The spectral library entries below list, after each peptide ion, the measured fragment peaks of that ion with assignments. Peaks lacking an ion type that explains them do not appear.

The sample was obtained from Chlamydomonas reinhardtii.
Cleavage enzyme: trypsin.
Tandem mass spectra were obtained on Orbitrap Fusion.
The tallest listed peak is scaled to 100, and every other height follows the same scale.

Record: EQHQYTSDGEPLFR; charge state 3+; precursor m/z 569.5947
120.080 9 imm. F
136.076 38 imm. Y
175.119 16 y1
266.665 40 y4 2+
322.187 7 y2
377.156 9 b3-H2O
385.166 8 b6-H2O 2+
435.271 10 y3
505.215 8 b4-H2O
523.226 7 b4
532.323 100 y4
686.288 8 b5
718.387 19 y6
833.415 12 y7
920.447 12 y8
1046.415 8 b9
Confidence in the match: 99%

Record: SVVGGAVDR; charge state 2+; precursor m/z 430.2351
159.113 100 a2
175.119 36 y1
187.108 41 b2
285.155 10 internal VGGA
517.272 33 y5
574.294 81 y6
673.363 83 y7
Confidence in the match: 98%

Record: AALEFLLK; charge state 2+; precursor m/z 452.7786
115.087 44 a2
120.081 8 imm. F
129.102 12 y1-H2O
130.086 8 y1-NH3
143.081 26 b2
147.113 19 y1
157.133 14 internal AL-CO
185.128 7 internal AL
215.139 15 internal LE-CO
233.165 11 internal FL-CO
243.134 31 internal LE
249.123 6 internal EF-CO
256.166 7 b3
260.197 37 y2
261.160 7 internal FL
277.118 11 internal EF
314.170 7 internal ALE
372.192 8 internal LEF-H2O
373.280 20 y3
381.742 18 y6 2+
390.202 49 internal LEF
503.285 13 internal LEFL
520.349 40 y4
649.391 72 y5
762.476 100 y6
833.512 33 y7
Confidence in the match: 99%

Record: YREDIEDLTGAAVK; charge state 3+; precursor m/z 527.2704
129.102 16 y1-H2O
136.076 17 imm. Y
147.113 37 y1
201.123 23 internal DI-CO
229.118 13 internal DI
246.181 16 y2
282.624 11 b4 2+
301.150 20 internal TGAA
445.276 64 y5
546.324 82 y6
564.240 74 b4
659.409 25 y7
677.324 35 b5
774.435 35 y8
806.367 23 b6
921.395 100 b7
Confidence in the match: 99%